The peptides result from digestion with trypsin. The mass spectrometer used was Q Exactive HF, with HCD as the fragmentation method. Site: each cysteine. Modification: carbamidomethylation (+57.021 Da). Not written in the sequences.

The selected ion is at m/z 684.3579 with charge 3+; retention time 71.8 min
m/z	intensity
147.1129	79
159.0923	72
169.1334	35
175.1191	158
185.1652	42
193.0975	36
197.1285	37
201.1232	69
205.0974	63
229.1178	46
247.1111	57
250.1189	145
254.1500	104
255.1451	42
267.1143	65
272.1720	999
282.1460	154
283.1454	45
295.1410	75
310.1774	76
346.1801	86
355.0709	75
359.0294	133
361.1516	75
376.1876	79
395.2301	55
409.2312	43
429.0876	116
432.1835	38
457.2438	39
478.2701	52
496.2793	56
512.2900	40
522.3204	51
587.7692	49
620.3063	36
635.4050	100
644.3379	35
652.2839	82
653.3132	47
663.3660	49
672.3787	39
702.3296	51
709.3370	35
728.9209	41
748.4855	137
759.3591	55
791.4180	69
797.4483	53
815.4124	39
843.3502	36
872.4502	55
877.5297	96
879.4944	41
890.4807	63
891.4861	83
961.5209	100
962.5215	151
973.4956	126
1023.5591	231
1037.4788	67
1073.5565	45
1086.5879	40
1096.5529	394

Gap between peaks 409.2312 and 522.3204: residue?
The residue matching the gap of 113.0892 is leucine or isoleucine (L/I), residue mass 113.0841.

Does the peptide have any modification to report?
Yes, it bears oxidation on M1.

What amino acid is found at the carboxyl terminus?
The residue is arginine (R).

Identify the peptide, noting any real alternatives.
M(+15.99)FYHISLEHEILLHPR - confident, 99%

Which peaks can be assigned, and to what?
mz,ion
175.1191,y1+
272.1720,y2+
409.2312,y3+
522.3204,y4+
635.4050,y5+
748.4855,y6+
877.5297,y7+
672.3787,y11++
728.9209,y12++
797.4483,y13++
1037.4788,b8+
587.7692,b9++
652.2839,b10++
255.1451,y2-NH3+
663.3660,y11-H2O++
267.1143,a2+

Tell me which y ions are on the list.
y1, y2, y3, y4, y5, y6, y7, y11, y12 and y13.

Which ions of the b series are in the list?
b8, b9 and b10.

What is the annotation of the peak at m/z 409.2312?
Ion: y3+. m/z: 409.2312. Corresponds to the last 3 residues (HPR), charge 1+.

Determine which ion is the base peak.
At m/z 272.1720: y2+, corresponding to the last 2 residues (PR), charge 1+.